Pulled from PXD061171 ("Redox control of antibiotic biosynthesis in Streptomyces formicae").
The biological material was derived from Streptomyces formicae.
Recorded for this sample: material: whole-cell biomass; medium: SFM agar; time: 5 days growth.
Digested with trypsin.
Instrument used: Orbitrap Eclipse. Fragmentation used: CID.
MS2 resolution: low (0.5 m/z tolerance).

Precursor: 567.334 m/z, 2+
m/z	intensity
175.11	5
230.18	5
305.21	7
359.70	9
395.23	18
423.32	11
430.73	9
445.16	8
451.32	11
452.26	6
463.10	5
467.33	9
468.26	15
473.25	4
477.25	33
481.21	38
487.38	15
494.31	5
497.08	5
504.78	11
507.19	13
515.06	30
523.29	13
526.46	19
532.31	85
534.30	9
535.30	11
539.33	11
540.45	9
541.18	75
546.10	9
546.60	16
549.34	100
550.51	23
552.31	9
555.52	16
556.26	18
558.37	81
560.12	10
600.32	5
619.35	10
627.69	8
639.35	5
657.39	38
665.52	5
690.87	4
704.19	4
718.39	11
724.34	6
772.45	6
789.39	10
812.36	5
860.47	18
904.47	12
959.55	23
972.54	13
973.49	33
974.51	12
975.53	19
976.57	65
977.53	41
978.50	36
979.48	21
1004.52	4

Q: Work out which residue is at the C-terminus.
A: Arginine [R].

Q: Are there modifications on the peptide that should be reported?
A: Yes, it is modified: a TMTpro tag on the N-terminus.

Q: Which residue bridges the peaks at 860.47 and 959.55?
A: Gap 99.08: valine (V), residue mass 99.07.

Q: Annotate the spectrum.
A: {"y1": 175.11, "y7": 657.39, "y8": 772.45, "b2": 477.25, "b4": 619.35, "b5": 718.39, "b6": 789.39, "b7": 860.47, "b8": 959.55, "y7-H2O": 639.35, "parent-H2O^2": 558.37}

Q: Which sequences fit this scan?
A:
1) [+304.2071]-GDAAVAAVR [99%]

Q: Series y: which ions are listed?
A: y1, y7 and y8.

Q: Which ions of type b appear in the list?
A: b2, b4, b5, b6, b7 and b8.

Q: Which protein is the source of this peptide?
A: Threonine dehydrogenase-related Zn-dependent dehydrogenase (KY5_1735c, A0A291Q5J4), residues 223 to 231.

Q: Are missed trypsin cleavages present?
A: None present.